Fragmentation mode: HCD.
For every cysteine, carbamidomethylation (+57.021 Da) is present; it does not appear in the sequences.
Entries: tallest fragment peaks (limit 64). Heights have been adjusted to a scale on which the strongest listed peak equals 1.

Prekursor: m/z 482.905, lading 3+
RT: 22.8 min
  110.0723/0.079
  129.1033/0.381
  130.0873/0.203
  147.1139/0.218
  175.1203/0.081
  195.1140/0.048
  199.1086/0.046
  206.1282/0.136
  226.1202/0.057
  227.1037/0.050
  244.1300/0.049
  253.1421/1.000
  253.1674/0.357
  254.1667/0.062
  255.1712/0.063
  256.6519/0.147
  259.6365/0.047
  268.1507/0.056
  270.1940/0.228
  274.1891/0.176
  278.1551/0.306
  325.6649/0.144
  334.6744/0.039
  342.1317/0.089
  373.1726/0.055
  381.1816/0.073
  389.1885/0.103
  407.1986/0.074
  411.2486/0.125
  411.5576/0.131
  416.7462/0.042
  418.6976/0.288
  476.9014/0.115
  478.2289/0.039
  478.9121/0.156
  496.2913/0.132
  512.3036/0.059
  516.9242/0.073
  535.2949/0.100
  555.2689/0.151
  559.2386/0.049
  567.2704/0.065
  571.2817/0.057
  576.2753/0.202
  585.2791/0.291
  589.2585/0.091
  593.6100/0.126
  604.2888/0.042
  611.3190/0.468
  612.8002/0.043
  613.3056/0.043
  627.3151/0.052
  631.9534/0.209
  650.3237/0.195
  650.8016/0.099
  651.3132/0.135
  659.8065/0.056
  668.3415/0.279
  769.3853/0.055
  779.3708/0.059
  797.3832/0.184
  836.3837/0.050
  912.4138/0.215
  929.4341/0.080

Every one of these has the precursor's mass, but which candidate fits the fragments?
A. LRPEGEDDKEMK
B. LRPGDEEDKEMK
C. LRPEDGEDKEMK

Answer: C

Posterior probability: 0.99
Interpreted peaks:
- b5, 611.3190
- y1-18, 129.1033
- b2-17, 253.1674
- y2, 278.1551
- b10(2+), 585.2791
- y7(2+), 418.6976
- b6, 668.3415
- b2, 270.1940
- y1, 147.1139
- b8, 912.4138
- y1-17, 130.0873
- b10-18(2+), 576.2753
- y5, 650.3237
- b7, 797.3832
- y5(2+), 325.6649
- b6-17, 651.3132
- b4, 496.2913
- p-18(3+), 476.9014
- y3-18, 389.1885
- y4, 535.2949
- b11(2+), 650.8016
- y10(2+), 589.2585
- int. PED, 342.1317
- b3-18(2+), 175.1203
- y3, 407.1986
- y6-18(2+), 381.1816
- y6, 779.3708
- y4(2+), 268.1507
- int. EDK, 373.1726
- a7, 769.3853
- int. PE, 227.1037
- y7, 836.3837
- int. DK, 244.1300
- y4-17(2+), 259.6365
- int. PE-28, 199.1086
- b6(2+), 334.6744